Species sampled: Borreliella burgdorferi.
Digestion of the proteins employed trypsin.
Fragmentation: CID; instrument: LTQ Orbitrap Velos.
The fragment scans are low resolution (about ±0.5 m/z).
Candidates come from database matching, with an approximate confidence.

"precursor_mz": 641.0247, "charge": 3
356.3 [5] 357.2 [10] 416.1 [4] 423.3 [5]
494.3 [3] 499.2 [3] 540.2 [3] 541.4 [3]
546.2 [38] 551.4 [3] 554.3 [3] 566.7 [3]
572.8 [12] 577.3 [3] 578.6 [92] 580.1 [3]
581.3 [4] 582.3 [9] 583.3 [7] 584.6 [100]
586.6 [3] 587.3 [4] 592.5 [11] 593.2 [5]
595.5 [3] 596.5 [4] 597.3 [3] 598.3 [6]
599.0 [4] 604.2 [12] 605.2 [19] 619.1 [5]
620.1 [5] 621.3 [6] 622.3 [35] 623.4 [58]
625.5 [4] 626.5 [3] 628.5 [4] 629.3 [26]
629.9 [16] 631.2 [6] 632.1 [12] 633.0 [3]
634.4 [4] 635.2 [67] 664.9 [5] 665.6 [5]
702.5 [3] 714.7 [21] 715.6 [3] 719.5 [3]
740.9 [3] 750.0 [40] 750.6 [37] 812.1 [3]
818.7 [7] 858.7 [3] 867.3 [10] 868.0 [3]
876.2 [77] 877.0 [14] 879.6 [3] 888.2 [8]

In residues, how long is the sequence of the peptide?
The peptide has 18 residues.

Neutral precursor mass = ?
1920.052 Da, which is the difference m/z − 1.00728 multiplied by 3.

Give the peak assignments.
y6 702.5, y13(2+) 714.7, y14(2+) 750.0, y16(2+) 876.2, y16(3+) 584.6, y17(3+) 622.3, b4 423.3, b5 494.3, b6 593.2, b17(3+) 592.5, y16-H2O(2+) 867.3, b11(2+) or y15(3+) 546.2, precursor-H2O(3+) 635.2

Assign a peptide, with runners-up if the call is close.
GIDHAVNLAAEKIRQSAK
Confidence: 99%
Also possible: n/a

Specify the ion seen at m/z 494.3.
The ion b5 gives the peak at m/z 494.3; it corresponds to the first 5 residues (GIDHA), charge 1+.

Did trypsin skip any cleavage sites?
The peptide has 2, after K12 and R14.